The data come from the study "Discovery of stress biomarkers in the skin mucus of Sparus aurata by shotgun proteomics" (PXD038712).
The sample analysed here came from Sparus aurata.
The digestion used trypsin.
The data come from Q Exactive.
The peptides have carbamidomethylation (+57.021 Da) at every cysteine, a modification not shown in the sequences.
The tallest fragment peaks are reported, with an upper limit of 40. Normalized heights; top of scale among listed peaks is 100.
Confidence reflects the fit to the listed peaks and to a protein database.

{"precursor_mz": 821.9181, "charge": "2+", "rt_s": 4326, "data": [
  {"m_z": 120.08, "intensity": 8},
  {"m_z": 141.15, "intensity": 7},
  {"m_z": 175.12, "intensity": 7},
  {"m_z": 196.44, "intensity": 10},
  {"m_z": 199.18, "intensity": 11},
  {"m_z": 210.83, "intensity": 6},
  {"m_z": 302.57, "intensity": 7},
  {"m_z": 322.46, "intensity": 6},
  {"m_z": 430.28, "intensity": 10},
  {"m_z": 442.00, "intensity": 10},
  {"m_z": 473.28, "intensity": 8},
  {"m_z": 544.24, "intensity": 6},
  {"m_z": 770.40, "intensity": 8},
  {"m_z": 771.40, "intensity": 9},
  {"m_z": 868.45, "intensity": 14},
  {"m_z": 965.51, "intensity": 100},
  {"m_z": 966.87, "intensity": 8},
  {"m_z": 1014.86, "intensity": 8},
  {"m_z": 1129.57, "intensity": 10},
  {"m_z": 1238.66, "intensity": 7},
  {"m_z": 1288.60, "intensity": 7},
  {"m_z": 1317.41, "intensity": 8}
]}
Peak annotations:
ion	m/z
y1	175.12
a2	199.18
y4	430.28
y7	771.40
y8	868.45
y9	965.51
y11	1288.60
Interpretation: LLQCYPPPEDAALR (confidence 90%)
Mods: only the fixed ones
Formula: C73H115N19O22S
Bond coverage: 6 of 13
Species: Sparus aurata
Measured neutral mass: 1641.822 Da
Residues whose order the peaks leave open: L1-Q3, C4-Y5, P8-D10, A11-L13